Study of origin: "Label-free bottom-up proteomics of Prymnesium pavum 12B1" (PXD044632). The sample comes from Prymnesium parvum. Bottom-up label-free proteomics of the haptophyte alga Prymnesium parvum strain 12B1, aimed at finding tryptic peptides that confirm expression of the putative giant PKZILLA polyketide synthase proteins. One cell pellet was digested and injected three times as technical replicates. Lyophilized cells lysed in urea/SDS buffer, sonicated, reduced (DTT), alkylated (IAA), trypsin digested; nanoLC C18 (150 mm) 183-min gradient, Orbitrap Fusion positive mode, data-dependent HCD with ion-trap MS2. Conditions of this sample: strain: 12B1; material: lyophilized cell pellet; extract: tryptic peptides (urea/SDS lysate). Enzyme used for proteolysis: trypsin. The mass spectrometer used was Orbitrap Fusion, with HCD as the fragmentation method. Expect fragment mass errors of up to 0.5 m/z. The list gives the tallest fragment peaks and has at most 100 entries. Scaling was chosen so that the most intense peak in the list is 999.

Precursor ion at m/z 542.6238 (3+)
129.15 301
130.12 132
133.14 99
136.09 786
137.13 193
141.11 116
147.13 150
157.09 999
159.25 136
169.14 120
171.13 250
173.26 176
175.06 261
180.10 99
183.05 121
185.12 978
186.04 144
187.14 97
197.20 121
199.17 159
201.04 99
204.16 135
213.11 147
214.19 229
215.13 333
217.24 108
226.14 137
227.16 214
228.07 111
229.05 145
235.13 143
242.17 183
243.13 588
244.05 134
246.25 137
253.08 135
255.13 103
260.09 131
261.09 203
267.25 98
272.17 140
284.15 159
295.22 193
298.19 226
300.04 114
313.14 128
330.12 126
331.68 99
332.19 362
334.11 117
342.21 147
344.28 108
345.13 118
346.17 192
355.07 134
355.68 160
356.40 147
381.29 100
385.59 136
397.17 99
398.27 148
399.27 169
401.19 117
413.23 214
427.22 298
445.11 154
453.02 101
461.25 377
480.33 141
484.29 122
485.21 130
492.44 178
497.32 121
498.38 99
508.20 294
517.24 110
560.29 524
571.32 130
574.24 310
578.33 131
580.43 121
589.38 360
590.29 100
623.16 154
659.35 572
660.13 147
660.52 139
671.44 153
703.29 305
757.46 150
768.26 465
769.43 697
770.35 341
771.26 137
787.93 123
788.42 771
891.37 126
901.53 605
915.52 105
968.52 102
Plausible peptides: {"QLAIVAYVPDSAHNK": "very likely"}
Mods: none; Chemical formula: C73H116N20O22; Theoretical neutral mass: 1624.8573 Da; Mass error: -4.8 ppm; Intensity explained: 17%; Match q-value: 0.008; Source protein: Elongation factor 1-beta (AB1Y20_000683, A0AB34K8Q3); Taxon: Prymnesium parvum; Order taken from the database: Q1-L2, I4-V8, D10-A12
Ions assigned: 147.13 -> y1 | 261.09 -> y2 | 398.27 -> y3 | 671.44 -> y6 | 768.26 -> y7 | 242.17 -> b2 | 313.14 -> b3 | 129.15 -> y1-H2O | 243.13 -> y2-H2O | 295.22 -> b3-H2O | 578.33 -> b6-H2O | 214.19 -> a2 | 136.09 -> imm Y